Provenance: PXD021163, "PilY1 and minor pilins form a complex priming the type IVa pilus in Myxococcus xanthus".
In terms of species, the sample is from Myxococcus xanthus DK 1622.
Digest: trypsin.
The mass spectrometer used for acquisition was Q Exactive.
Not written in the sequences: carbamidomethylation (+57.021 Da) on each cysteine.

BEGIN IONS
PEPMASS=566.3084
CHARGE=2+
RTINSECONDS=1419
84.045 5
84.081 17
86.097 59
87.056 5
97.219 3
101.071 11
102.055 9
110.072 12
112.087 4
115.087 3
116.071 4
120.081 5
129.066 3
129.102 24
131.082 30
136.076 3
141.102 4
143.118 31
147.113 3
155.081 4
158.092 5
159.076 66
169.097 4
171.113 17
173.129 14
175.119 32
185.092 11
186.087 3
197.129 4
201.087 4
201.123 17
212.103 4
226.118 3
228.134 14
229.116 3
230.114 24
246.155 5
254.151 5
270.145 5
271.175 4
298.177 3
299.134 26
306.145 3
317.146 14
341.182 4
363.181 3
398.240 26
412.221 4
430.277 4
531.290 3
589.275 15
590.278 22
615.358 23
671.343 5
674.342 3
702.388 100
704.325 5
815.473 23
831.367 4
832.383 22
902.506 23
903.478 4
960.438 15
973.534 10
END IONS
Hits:
1. SAASLSGQAIAR, probability 0.99
Mods: none; Molecular formula: C46H82N16O17; Monoisotopic mass: 1130.6044 Da; Intensity explained: 60%; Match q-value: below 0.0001; Source protein: Protein QmcA (MXAN_3984, Q1D5A9); Residues: 326-337; Taxon: Myxococcus xanthus; Order taken from the database: S1-A2, G7-Q8, A9-I10
Fragment matches: [(702.388, "y7"), (159.076, "b2"), (86.097, "imm. L/I"), (175.119, "y1"), (131.082, "a2"), (299.134, "b4-H2O"), (230.114, "b3"), (815.473, "y8"), (902.506, "y9"), (615.358, "y6"), (201.123, "internal SL"), (173.129, "internal SL-CO"), (317.146, "b4"), (101.071, "imm. Q"), (973.534, "y10"), (246.155, "y2"), (158.092, "y1-NH3"), (84.045, "imm. Q-NH3"), (112.087, "imm. R-NH3"), (430.277, "y4"), (412.221, "b5-H2O"), (212.103, "b3-H2O"), (186.087, "internal GQ")]